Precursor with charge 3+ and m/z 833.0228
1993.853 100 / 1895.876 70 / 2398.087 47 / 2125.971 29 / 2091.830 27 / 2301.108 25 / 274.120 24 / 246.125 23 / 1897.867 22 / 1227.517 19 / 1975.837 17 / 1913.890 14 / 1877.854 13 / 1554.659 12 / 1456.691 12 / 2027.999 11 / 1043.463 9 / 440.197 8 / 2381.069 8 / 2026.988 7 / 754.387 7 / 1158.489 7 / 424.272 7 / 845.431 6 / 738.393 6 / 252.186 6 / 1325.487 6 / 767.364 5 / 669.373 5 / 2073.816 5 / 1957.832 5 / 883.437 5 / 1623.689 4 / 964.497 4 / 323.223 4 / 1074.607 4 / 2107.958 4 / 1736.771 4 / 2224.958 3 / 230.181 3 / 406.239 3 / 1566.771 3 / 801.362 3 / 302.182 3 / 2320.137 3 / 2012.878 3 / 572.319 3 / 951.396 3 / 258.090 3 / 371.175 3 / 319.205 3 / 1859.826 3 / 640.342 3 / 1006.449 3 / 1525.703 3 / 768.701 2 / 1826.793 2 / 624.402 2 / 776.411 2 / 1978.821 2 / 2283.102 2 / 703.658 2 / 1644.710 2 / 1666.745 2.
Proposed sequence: SWK[+4.0251]PC[+57.0215]LS[+79.9663]PK[+4.0251]S[+79.9663]DC[+57.0215]ENSETATK[+4.0251]
Posterior probability: 99%
Error: -1.1 ppm
Explained intensity: 54%
Bonds covered: 13 of 19
Protein's organism: Homo sapiens
Measured neutral mass: 2496.047 Da
Labelled peaks:
230.181,internal-K[+4.0251]P
246.125,a2
252.186,y2
258.090,internal-PC[+57.0215]
274.120,b2
319.205,internal-WK[+4.0251]
323.223,y3
371.175,internal-PC[+57.0215]L
406.239,b3
424.272,y4
640.342,y6
754.387,y7
776.411,b6
845.431,b7-H3PO4
883.437,y8
1043.463,y9
1074.607,b9-H3PO4
1158.489,y10
1227.517,y11-H3PO4
1325.487,y11
1456.691,y13-H3PO4
1554.659,y13
1623.689,y14-H3PO4
1736.771,y15-H3PO4
1975.837,b16-H3PO4
1993.853,y17-H3PO4
2073.816,b16
2091.830,y17
2125.971,y18-H3PO4

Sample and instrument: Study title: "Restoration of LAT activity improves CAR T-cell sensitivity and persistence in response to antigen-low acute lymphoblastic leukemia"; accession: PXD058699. This sample is of Homo sapiens origin. The study asks why CD22BBz CAR T-cells respond poorly to antigen-low leukemia, using SILAC phosphoproteomics. CD22BBz CAR Jurkat cells were co-incubated for 15 minutes with NALM6 cells expressing wild-type or low CD22. Heavy and light CAR-Jurkat cells were mixed per replicate, with label-flip in two of four replicates. The peptides result from digestion with trypsin. The instrument used was Q Exactive HF-X. Processing: isotope clusters collapsed and converted to charge 1; other peaks left as measured.